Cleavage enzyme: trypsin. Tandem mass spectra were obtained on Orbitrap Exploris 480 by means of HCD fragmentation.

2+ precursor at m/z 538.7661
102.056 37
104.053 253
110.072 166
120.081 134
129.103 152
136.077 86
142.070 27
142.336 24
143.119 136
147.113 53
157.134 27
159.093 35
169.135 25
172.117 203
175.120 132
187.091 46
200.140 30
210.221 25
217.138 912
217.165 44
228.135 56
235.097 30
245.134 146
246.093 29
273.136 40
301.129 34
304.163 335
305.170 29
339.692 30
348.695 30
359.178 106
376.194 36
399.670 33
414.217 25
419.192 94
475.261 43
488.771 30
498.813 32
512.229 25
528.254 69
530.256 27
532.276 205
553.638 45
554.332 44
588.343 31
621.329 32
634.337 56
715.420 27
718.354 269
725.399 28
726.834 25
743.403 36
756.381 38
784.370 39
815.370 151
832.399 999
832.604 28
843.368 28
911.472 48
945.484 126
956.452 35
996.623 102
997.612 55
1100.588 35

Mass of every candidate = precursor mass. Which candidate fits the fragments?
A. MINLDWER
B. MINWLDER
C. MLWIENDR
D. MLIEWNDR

It's B: MINWLDER. Matched b and y ions: 7 for A, 9 for B, 4 for C and 4 for D.

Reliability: firm
Ion assignments:
ion	m/z
y1	175.12
y2	304.16
y3	419.19
y4	532.28
y5	718.35
y6	832.40
y7	945.48
b2	245.13
b3	359.18
y6-NH3	815.37
a2	217.14
precursor-NH3^2	530.26
internal IN-CO	200.14
internal IN	228.14
internal NW-CO	273.14
internal NW	301.13
internal INW	414.22
immonium E	102.06
immonium M	104.05
immonium W	159.09